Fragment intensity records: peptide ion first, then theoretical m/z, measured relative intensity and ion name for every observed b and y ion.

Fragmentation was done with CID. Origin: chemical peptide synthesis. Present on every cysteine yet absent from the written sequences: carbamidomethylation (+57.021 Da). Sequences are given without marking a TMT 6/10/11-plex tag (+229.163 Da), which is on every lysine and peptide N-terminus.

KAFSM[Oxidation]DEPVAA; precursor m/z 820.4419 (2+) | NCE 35
357.213 / 7 = y4
486.256 / 2 = y5
520.304 / 1 = b5++
577.818 / 51 = b6++
587.428 / 4 = b1
642.339 / 50 = b7++
690.865 / 20 = b8++
740.400 / 100 = b9++
775.918 / 63 = b10++
805.534 / 3 = b3
892.566 / 2 = b4
1039.601 / 1 = b5
1154.628 / 9 = b6
1283.671 / 19 = b7

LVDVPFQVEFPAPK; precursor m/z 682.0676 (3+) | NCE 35
237.168 / 2 = y2++
321.213 / 21 = y4++
343.254 / 1 = b1
376.276 / 12 = y1
394.747 / 14 = y5++
442.323 / 1 = b2
459.268 / 3 = y6++
473.328 / 34 = y2
508.803 / 3 = y7++
544.366 / 7 = y3
557.350 / 2 = b3
572.832 / 1 = y8++
641.418 / 100 = y4
646.366 / 2 = y9++
656.418 / 30 = b4
694.892 / 2 = y10++
744.427 / 1 = y11++
788.487 / 11 = y5
801.940 / 2 = y12++
851.474 / 1 = y13++
900.539 / 4 = b6
917.529 / 5 = y6
1028.598 / 10 = b7
1127.666 / 3 = b8
1256.709 / 9 = b9
1403.777 / 10 = b10

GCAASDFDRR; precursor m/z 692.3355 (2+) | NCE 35
331.220 / 50 = y2
354.675 / 1 = y5++
398.191 / 1 = y6++
433.709 / 2 = y7++
446.247 / 2 = y3
447.222 / 5 = b2
518.259 / 6 = b3
549.243 / 4 = y9++
589.297 / 15 = b4
593.315 / 39 = y4
605.280 / 35 = b9++
676.329 / 44 = b5
708.342 / 4 = y5
791.356 / 83 = b6
795.374 / 5 = y6
866.411 / 1 = y7
937.449 / 5 = y8
938.424 / 4 = b7
1053.451 / 100 = b8
1209.552 / 60 = b9

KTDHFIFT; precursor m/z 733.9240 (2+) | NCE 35
380.218 / 3 = y3
470.784 / 15 = b4++
544.319 / 46 = b5++
587.428 / 17 = b1
600.861 / 100 = b6++
664.345 / 14 = y5
674.395 / 98 = b7++
688.476 / 1 = b2
803.503 / 32 = b3
940.562 / 2 = b4
1087.630 / 1 = b5